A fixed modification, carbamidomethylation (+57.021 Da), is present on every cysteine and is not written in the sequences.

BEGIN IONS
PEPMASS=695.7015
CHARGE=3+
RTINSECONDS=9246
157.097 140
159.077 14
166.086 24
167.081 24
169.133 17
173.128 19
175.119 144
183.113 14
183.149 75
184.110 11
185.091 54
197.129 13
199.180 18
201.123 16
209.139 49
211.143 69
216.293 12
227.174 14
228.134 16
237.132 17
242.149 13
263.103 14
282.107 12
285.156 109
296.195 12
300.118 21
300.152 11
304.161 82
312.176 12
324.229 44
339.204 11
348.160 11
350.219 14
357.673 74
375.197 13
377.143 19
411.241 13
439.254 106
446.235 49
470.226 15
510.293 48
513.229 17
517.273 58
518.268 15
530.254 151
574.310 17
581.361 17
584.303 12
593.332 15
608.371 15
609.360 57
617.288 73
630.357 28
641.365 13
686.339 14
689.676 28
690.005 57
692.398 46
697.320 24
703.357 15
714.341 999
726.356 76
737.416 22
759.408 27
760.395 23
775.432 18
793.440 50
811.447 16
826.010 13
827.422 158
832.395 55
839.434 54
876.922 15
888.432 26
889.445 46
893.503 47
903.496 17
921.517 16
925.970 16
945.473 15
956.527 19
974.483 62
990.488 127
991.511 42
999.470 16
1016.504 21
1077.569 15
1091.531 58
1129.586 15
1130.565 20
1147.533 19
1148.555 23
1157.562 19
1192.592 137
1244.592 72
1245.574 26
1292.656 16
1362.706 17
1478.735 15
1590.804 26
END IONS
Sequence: GVQPLLDAVTTYLPSPEER (high, 99%)
Elemental formula: C93H149N23O31 | Error: +1.8 ppm | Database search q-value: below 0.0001 | Protein's organism: Mus musculus | Precursor neutral mass: 2084.083 Da
Peak assignments: b2+ (157.097) | internal-PS-H2O (167.081) | internal-VT-CO (173.128) | y1+ (175.119) | internal-VT-H2O (183.113) | internal-PL-CO (183.149) | internal-PS (185.091) | internal-LL-CO (199.180) | internal-VT (201.123) | internal-PL (211.143) | internal-LL (227.174) | internal-VQ (228.134) | b3+ (285.156) | y2+ (304.161) | internal-PLL (324.229) | internal-QPL (339.204) | y6++ (357.673) | internal-PLLD (439.254) | internal-PLLDA (510.293) | y4-NH3+ (513.229) | y4+ (530.254) | b6+ (608.371) | internal-PLLDAV (609.360) | y5+ (617.288) | y6-NH3+ (697.320) | y6+ (714.341) | y7+ (827.422) | b9+ (893.503) | y8+ (990.488) | y9+ (1091.531) | y10+ (1192.592) | y12+ (1362.706) | y14+ (1590.804)

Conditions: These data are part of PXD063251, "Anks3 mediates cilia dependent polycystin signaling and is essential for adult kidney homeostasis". The sample originates from Mus musculus. The sample: strain: Pkd1 flox/flox; Pax8rtTA; TetOCre; material: primary kidney cell culture; extract: anti-Anks3 immunoprecipitate, 75 kDa gel band. Cleaved with trypsin. Data were collected on Q Exactive Plus.